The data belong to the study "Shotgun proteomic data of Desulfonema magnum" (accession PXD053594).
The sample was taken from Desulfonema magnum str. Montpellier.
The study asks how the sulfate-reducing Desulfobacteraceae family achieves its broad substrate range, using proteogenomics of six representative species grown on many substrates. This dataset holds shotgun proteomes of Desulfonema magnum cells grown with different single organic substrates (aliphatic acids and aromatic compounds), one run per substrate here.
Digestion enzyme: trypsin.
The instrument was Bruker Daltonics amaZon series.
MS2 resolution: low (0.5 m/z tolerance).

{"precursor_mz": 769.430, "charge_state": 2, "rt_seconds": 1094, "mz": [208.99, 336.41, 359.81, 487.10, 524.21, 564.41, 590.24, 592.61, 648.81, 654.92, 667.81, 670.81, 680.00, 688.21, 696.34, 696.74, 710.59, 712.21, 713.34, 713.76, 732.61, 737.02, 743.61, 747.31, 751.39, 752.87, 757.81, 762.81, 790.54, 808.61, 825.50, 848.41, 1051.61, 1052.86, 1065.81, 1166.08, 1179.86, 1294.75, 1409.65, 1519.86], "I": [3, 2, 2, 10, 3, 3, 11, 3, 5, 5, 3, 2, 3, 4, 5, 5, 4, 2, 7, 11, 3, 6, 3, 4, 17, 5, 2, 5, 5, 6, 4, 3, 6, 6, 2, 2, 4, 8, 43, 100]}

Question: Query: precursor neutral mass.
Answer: A neutral mass of 1536.845 Da follows from (m/z − 1.00728) × 2.

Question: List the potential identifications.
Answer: KTEKPEQPVEKPK - almost certain

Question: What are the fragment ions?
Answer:
- y12, 1409.65
- b6, 713.76
- y10^2, 590.24
- b4, 487.10
- b11, 1294.75
- y7-NH3, 808.61
- y9, 1051.61
- y11^2, 654.92
- y7, 825.50
- y10, 1179.86

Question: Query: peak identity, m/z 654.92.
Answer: Identity of m/z 654.92: y11^2 - the last 11 residues (EKPEQPVEKPK), charge 2+.

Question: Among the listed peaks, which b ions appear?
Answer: b4, b6 and b11.